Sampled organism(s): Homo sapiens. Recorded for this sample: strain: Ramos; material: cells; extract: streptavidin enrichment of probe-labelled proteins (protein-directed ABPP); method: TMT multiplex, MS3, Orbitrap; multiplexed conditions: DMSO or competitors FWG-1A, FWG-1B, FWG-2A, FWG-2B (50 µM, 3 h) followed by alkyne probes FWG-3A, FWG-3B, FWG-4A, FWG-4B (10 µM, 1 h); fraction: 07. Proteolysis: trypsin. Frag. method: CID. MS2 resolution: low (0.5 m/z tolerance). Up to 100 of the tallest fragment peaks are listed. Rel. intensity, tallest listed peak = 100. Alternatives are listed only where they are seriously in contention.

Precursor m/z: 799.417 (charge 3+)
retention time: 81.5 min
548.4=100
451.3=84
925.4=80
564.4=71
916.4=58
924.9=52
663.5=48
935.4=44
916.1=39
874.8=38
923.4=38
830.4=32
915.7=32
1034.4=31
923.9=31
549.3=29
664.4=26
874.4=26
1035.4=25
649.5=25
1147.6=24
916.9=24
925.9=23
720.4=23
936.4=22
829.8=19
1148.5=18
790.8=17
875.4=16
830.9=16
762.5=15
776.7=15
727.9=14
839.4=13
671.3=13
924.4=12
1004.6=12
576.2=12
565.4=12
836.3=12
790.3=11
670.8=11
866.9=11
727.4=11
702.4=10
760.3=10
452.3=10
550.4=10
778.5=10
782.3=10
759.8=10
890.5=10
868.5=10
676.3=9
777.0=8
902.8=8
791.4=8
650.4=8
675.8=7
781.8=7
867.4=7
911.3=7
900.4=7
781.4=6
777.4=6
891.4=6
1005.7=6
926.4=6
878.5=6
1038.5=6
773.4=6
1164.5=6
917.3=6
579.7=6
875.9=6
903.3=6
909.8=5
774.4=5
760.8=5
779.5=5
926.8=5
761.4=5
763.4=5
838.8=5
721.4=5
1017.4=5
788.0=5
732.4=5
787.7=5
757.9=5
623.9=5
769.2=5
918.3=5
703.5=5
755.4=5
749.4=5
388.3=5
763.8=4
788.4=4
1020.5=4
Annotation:
451.3: y1
548.4: y2
649.5: y3
720.4: y4
878.5: y6
1038.5: y7
866.9: y13²⁺
900.4: b5
759.8: b10²⁺
839.4: b12²⁺
874.8: b13²⁺
925.4: b14²⁺
702.4: y4-H2O
1020.5: y7-H2O
452.3: y1 M+1
650.4: y3 M+1
721.4: y4 M+1
Putative peptide: [+304.2071]-IMDHVEESLC[+57.0215]SAATPK[+304.2071] 99%
Modifications: a TMTpro tag on the N-terminus, carbamidomethylation on C10 and a TMTpro tag on K16
Molecular formula: C90[13C]14H172N22[15N]4O33S2
Bond coverage: 8 of 15
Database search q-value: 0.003
Species: Homo sapiens